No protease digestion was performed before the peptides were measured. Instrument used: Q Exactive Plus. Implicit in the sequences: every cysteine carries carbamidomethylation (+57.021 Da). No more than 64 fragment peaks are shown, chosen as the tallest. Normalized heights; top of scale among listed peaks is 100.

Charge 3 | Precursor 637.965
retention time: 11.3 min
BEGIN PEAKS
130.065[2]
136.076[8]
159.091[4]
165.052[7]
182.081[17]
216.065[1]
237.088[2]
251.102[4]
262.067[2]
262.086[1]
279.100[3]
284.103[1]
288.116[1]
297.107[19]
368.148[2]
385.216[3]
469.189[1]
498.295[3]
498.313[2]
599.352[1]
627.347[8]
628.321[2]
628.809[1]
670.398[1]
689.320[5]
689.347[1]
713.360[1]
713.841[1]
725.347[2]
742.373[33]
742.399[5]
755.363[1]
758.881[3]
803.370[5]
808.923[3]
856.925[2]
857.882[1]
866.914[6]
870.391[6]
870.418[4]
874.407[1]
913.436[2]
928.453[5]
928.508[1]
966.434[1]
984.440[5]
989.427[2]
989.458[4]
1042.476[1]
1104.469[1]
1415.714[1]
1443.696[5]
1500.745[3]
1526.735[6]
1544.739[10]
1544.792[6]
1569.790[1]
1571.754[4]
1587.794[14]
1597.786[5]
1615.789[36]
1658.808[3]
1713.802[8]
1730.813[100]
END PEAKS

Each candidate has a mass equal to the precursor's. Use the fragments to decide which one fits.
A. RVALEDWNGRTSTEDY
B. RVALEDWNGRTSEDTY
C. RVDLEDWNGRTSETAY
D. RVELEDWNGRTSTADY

D

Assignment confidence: 99%
Peak labels:
  1730.813 b15+
  1615.789 b14+
  742.373 b6+
  297.107 y2+
  182.081 y1+
  1587.794 a14+
  1544.739 b13+
  627.347 b5+
  136.076 immonium Y
  1713.802 b15-NH3+
  1526.735 b13-H2O+
  870.391 y8+
  984.440 y9+
  1443.696 b12+
  1597.786 b14-H2O+
  928.453 b7+
  159.091 immonium W
  385.216 b3+
  279.100 y2-H2O+
  498.295 b4+
  628.321 b10++
  368.148 y3+
  725.347 b6-NH3+
  966.434 y9-H2O+
  1042.476 b8+
  713.360 b12-H2O++
  599.352 a5+
  469.189 y4+
  713.841 b12-NH3++